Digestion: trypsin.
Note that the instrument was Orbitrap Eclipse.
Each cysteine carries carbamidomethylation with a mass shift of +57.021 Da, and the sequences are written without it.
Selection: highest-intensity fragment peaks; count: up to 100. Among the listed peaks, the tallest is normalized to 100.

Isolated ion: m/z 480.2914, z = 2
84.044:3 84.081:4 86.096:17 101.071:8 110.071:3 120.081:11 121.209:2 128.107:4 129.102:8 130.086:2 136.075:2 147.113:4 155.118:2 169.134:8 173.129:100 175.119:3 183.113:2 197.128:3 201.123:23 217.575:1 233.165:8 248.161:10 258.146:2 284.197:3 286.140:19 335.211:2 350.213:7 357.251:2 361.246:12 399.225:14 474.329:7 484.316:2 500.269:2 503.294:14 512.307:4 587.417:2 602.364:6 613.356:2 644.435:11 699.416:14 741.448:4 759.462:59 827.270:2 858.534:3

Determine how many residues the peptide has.
9 residues long.

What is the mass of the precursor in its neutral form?
(m/z − 1.00728) × 2 = 958.568 Da.

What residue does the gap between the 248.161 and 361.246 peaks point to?
Observed 113.085, residue mass 113.084, matched to leucine or isoleucine (L/I).

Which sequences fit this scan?
TVDGIILTK
Confidence: 99%

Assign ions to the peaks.
y1: 147.113
y2: 248.161
y3: 361.246
y4: 474.329
y5: 587.417
y6: 644.435
y7: 759.462
y8: 858.534
b2: 201.123
y1-H2O: 129.102
y1-NH3: 130.086
y7-H2O: 741.448
b2-H2O: 183.113
a2: 173.129
internal-GII: 284.197
internal-DGI: 286.140
internal-DGII: 399.225
imm. K-NH3: 84.081
imm. L/I: 86.096